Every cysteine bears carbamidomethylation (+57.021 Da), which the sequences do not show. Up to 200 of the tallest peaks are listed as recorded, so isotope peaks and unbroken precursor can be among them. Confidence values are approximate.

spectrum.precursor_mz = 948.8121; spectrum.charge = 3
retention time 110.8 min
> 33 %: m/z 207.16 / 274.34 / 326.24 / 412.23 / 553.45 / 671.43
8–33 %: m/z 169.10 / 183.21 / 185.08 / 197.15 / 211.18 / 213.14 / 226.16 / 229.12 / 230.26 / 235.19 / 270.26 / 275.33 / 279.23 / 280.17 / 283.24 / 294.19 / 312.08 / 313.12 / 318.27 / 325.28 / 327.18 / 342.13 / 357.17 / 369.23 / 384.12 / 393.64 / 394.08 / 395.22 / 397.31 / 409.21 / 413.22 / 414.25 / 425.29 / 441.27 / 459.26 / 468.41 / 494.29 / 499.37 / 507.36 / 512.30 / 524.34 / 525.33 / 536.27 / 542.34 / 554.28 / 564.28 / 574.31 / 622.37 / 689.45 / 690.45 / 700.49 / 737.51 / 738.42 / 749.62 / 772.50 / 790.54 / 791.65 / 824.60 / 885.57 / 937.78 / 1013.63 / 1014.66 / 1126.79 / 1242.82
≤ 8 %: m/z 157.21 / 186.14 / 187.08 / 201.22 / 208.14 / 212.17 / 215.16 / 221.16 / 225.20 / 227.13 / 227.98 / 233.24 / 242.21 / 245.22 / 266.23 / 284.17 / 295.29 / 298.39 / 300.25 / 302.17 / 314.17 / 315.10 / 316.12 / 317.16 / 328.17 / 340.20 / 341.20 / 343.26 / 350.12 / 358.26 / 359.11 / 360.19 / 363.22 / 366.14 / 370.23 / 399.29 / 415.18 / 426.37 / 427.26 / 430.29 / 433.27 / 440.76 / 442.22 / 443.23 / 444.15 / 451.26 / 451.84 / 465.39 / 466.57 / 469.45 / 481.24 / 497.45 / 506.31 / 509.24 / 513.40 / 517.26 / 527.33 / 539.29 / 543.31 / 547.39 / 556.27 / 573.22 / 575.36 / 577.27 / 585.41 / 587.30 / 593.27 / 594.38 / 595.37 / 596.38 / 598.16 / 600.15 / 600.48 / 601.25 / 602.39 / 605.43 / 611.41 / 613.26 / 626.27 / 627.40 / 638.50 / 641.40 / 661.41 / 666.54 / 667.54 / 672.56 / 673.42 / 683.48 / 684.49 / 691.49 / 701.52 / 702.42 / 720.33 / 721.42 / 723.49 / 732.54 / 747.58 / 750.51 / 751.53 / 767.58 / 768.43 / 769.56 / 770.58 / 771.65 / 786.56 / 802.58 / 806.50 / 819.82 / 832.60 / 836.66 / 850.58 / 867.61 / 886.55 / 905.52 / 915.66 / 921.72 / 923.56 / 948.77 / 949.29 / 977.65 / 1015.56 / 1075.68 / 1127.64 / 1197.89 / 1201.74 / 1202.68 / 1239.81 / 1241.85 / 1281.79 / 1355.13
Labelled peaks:
279.23	y2+ +FL
465.39	y4+ +VS
790.54	y7+ +PLD
1201.74	y11+
213.14	b2+ +DP
312.08	b3+ +V
441.27	b4+ +E
542.34	b5+ +T
689.45	b6+ +F
786.56	b7+ +P
885.57	b8+ +V
1013.63	b9+ +Q
1126.79	b10+ +L
772.50	y7-H2O+
294.19	b3-H2O+
524.34	b5-H2O+
671.43	b6-H2O+
185.08	a2+
442.22	b4+ isotope
525.33	b5-H2O+ isotope
543.31	b5+ isotope
672.56	b6-H2O+ isotope
690.45	b6+ isotope
886.55	b8+ isotope
1127.64	b10+ isotope
Best hit: DPVETFPVQLDLTTSPQGEPLDVSFL - 90%
Modified residues: none
Explained intensity: 17%
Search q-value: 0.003
Observed mass: 2843.414 Da
Cleavage: one end was not made by the enzyme
Residues the ladder does not order: D1-P2, D11-S15, P16-E19, P20-D22, V23-S24, F25-L26

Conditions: The peptides result from digestion with trypsin. Tandem mass spectra were obtained by HCD. Fragments were measured at unit resolution, so match them within 0.5 m/z.